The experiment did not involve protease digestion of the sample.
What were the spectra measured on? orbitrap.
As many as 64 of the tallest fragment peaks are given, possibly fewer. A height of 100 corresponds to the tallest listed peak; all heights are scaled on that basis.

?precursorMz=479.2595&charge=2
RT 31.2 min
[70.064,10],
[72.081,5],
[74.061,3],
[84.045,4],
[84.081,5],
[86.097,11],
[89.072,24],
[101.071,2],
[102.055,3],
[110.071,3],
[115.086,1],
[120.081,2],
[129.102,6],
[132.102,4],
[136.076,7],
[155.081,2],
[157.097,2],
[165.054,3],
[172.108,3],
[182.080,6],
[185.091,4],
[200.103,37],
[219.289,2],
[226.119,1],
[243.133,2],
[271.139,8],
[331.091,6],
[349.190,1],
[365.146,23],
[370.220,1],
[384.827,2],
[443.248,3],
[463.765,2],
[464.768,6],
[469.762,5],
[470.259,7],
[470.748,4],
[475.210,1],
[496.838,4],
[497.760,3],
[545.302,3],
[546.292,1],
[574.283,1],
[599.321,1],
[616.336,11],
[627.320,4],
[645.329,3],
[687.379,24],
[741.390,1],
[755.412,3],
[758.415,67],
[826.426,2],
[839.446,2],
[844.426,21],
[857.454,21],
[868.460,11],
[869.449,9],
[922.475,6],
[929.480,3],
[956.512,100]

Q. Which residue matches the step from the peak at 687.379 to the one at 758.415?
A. Gap 71.036: alanine (A), residue mass 71.037.

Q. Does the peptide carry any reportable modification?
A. Modifications to report: none.

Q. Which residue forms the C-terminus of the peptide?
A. Leucine or isoleucine, L/I.

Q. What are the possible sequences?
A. AQAAARQEL
Posterior probability: 99%
Alternative assignments: none

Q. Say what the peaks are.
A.
- 84.045: immonium E-H2O
- 86.097: immonium L/I
- 101.071: immonium Q
- 102.055: immonium E
- 132.102: y1+
- 172.108: a2+
- 200.103: b2+
- 243.133: y2-H2O+
- 271.139: b3+
- 349.190: b7++
- 370.220: internal AAAR
- 470.748: precursor-NH3++
- 545.302: y4+
- 616.336: y5+
- 687.379: y6+
- 741.390: y7-NH3+
- 758.415: y7+
- 868.460: y8-H2O+
- 869.449: y8-NH3+

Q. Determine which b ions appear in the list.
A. b2, b3 and b7.